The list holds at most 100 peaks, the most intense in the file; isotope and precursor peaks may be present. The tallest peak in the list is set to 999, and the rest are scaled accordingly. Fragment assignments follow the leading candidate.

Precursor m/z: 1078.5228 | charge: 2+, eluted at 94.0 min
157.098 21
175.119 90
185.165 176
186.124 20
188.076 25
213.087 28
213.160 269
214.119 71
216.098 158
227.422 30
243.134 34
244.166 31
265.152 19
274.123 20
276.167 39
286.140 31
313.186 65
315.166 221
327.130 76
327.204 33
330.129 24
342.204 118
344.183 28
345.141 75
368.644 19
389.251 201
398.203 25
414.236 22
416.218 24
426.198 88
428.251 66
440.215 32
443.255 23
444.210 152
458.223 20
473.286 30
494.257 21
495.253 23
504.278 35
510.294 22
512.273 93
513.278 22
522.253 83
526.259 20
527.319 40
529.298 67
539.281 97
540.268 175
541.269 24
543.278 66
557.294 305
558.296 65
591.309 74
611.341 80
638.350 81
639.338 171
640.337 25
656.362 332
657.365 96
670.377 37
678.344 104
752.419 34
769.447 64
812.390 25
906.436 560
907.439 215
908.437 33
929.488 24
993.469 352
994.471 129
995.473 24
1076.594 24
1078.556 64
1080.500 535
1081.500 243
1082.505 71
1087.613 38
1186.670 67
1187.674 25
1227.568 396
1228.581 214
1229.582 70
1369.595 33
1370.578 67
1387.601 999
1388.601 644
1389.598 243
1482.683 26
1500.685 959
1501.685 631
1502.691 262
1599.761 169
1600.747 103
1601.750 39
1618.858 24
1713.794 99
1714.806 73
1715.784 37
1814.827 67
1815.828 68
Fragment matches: 175.119 (y1 +R) | 276.167 (y2 +T) | 389.251 (y3 +L) | 504.278 (y4 +D) | 591.309 (y5 +S) | 678.344 (y6 +S) | 906.436 (y8 +PM) | 993.469 (y9 +S) | 1080.500 (y10 +S) | 1227.568 (y11 +F) | 1387.601 (y12 +C(+57.02)) | 1500.685 (y13 +I) | 1599.761 (y14 +V) | 1713.794 (y15 +N) | 213.160 (b2 +VL) | 342.204 (b3 +E) | 443.255 (b4 +T) | 557.294 (b5 +N) | 656.362 (b6 +V) | 769.447 (b7 +I) | 1369.595 (y12-H2O) | 1370.578 (y12-NH3) | 1482.683 (y13-H2O) | 539.281 (b5-H2O) | 540.268 (b5-NH3) | 638.350 (b6-H2O) | 639.338 (b6-NH3) | 752.419 (b7-NH3) | 185.165 (a2) | 529.298 (a5) | 186.124 (NV-CO internal) | 214.119 (NV internal) | 216.098 (TN internal) | 243.134 (LE internal) | 274.123 (IC(+57.02) internal) | 315.166 (TNV internal) | 327.130 (ETN-H2O internal) | 327.204 (NVI internal) | 344.183 (LET internal) | 345.141 (ETN internal) | 428.251 (TNVI internal) | 444.210 (ETNV internal) | 458.223 (LETN internal) | 541.269 (b5-NH3+i) | 558.296 (b5+i) | 640.337 (b6-NH3+i) | 657.365 (b6+i) | 907.439 (y8+i) | 908.437 (y8+2i) | 994.471 (y9+i) | 995.473 (y9+2i) | 1081.500 (y10+i) | 1082.505 (y10+2i) | 1228.581 (y11+i) | 1229.582 (y11+2i) | 1388.601 (y12+i) | 1389.598 (y12+2i) | 1501.685 (y13+i) | 1502.691 (y13+2i) | 1714.806 (y15+i)
Candidates, best first:
- VLETNVIC(+57.02)FSSPMSSDLTR (confidence 0.99)
PTMs: carbamidomethylation on C8
Formula: C91H150N24O32S2
Share of listed intensity explained: 87%
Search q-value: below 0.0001
Protein match: Uracil-DNA glycosylase-like domain-containing protein (Pden_2582, A1B575)
Residues: 76-94
Protein's organism: Paracoccus denitrificans

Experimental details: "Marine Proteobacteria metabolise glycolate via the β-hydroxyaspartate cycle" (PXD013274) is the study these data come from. The biological material was derived from Paracoccus denitrificans PD1222. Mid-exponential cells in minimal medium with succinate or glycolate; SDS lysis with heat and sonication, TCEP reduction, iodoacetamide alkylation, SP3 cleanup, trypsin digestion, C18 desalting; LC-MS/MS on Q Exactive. Sample details: strain: PD1222; material: cells; time: mid-exponential phase; extract: SDS lysate, tryptic peptides (SP3). Cleavage enzyme: trypsin. Acquisition instrument: Q Exactive.